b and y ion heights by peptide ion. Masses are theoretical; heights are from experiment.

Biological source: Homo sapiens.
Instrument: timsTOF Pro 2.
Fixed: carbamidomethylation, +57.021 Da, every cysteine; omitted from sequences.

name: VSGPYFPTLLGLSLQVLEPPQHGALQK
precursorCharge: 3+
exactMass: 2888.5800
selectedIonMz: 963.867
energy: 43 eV
mz: [275.1714,388.2554,488.2722,504.2453,516.3140,651.3137,653.3729,658.8697,722.8990,748.3665,781.4315,878.4843,908.0098,962.4982,964.5518,975.5370,1071.6177,1075.5823,1104.5796,1120.1440,1132.6038,1193.6783,1217.6637,1445.8038]
h: [30,23,36,26,27,44,56,100,41,26,13,39,22,21,37,41,20,24,54,45,7,38,28,21]
ann: ["y2","y3","y9^2","b5","y5","b6","y6","y12^2","y13^2","b7","y7","y8","y17^2","b9","y18^2","y9","y20^2","b10","y10","y21^2","b11","y22^2","y11","b14"]

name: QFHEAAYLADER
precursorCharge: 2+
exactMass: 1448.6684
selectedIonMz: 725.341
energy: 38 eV
mz: [304.1616,413.1932,490.2256,542.2358,613.2729,766.3730,837.4101,847.3734,908.4472,1037.4899,1146.5215,1174.5487]
h: [100,61,50,70,67,44,75,23,57,42,59,17]
ann: ["y2","b3","y4","b4","b5","y6","y7","b7","y8","y9","b10","y10"]

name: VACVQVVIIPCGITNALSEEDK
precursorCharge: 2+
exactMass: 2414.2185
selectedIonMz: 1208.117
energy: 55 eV
mz: [430.2119,558.2704,607.2570,657.3389,720.3410,756.4073,791.3781,869.4913,982.5754,1006.4688,1336.6050,1433.6577,1546.7417]
h: [68,100,27,39,56,77,87,56,32,83,50,80,55]
ann: ["b4","b5","y5","b6","y6","b7","y7","b8","b9","y9","y12","y13","y14"]

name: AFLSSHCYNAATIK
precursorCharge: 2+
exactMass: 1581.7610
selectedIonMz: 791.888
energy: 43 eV
mz: [219.1128,332.1969,361.2445,419.2289,432.2816,503.3188,643.3198,780.4250,940.4557,966.4138,1077.5146,1080.4568,1151.4939,1164.5466,1222.5310]
h: [100,34,58,95,79,61,68,58,43,72,43,66,28,26,28]
ann: ["b2","b3","y3","b4","y4","y5","b6","y7","y8","b8","y9","b9","b10","y10","b11"]

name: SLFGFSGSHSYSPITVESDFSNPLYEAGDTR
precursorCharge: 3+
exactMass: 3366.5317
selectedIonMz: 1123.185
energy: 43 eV
mz: [276.1666,448.2150,519.2521,552.2817,648.2947,677.8068,811.3581,834.4069,898.9282,900.4078,924.4421,942.4442,999.9576,1021.4949,1056.0000,1073.4918,1099.5160,1135.5378,1170.5215,1222.5698,1257.5535,1360.6294,1568.7380,1571.6973]
h: [57,20,23,29,57,33,36,56,26,39,19,55,56,100,25,43,47,36,26,22,45,23,9,4]
ann: ["y2","y4","y5","b5","y6","b13^2","y7","b16^2","b17^2","y16^2","y8","b18^2","b19^2","y9","y19^2","b20^2","y20^2","y10","b11","y11","b12","b25^2","b15","y14"]

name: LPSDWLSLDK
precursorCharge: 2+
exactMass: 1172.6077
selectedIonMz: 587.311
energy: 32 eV
mz: [462.2558,575.3399,712.3665,761.4192,876.4462,963.4782,1027.5095,1060.5310]
h: [52,77,63,48,68,100,66,26]
ann: ["y4","y5","b6","y6","y7","y8","b9","y9"]

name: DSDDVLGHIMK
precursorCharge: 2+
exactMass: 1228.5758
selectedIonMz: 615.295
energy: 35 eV
mz: [278.1533,318.0932,391.2374,433.1201,532.1885,585.3177,645.2726,698.4018,797.4702,839.3530,912.4971,952.4371,1027.5240]
h: [31,30,10,45,61,43,29,100,25,28,43,23,16]
ann: ["y2","b3","y3","b4","b5","y5","b6","y6","y7","b8","y8","b9","y9"]

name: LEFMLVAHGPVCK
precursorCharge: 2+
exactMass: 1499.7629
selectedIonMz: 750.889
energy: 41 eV
mz: [243.1339,390.2024,503.2646,521.2429,560.2861,634.3269,697.3450,733.3953,768.3821,867.4506,941.4913,980.5346,1111.5751,1258.6436,1387.6860]
h: [44,37,3,27,100,14,89,25,36,33,21,33,34,23,35]
ann: ["b2","b3","y4","b4","y5","b5","y6","b6","y7","y8","b8","y9","y10","y11","y12"]